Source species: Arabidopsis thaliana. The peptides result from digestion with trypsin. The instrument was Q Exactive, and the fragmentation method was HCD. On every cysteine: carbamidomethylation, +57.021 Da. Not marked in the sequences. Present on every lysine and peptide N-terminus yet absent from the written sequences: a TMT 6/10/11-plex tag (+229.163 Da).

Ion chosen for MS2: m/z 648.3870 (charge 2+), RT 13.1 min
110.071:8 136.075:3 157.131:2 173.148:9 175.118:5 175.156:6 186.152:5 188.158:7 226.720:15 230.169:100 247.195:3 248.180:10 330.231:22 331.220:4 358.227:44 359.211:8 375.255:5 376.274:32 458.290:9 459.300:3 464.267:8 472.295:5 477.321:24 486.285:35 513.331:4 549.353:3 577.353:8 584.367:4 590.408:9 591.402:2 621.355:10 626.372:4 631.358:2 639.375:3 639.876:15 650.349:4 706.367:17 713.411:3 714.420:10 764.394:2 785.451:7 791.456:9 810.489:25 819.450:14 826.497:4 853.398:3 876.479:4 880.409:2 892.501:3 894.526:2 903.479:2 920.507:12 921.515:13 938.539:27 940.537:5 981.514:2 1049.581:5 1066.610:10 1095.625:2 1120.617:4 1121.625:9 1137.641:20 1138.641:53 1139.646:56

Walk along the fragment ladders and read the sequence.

The precursor appears at m/z 648.3870 with charge 2+; its neutral mass is 1294.759 Da.

y series, read from the C-terminus, beginning at water plus a proton (19.018):
y1 376.274: +357.256 = K(+229.16)
y2 477.321: +101.047 = T
y3 590.408: +113.087 = L/I
y5 810.489: +220.081 = a mass that would fit G + Y
y6 938.539: +128.050 = Q
Intact peptide (MH+) less the final y ion: 357.23 = Q with the terminal +229.16

Here is the b series, read from the N-terminus and starting from a proton (1.007):
b1 358.227: +357.220 = Q with the terminal +229.16
b2 486.285: +128.058 = Q
b4 706.367: +220.082 = a mass that would fit G + Y
b5 819.450: +113.083 = L/I
b6 920.507: +101.057 = T
Final b -> MH+ less water: 357.25 = K(+229.16)

Reading, N- to C-terminus: QQ[220.082]LTK (unresolved stretches are given as masses). I and L are not distinguished.

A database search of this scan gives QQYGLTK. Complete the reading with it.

YG weighs 220.085, for the gap of 220.082.
Peptide mass: 1294.765 Da (calculated).

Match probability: 99%
Peak identities:
376.27: y1
477.32: y2
590.41: y3
810.49: y5
938.54: y6
358.23: b1
486.29: b2
706.37: b4
819.45: b5
920.51: b6
921.52: y6-NH3
903.48: b6-NH3
330.23: a1
458.29: a2
621.36: a3
791.46: a5
892.50: a6
639.38: p-H2O²⁺
639.88: p-NH3²⁺
136.08: imm. Y
230.17: whole tag
459.30: a2 M+1
591.40: y3 M+1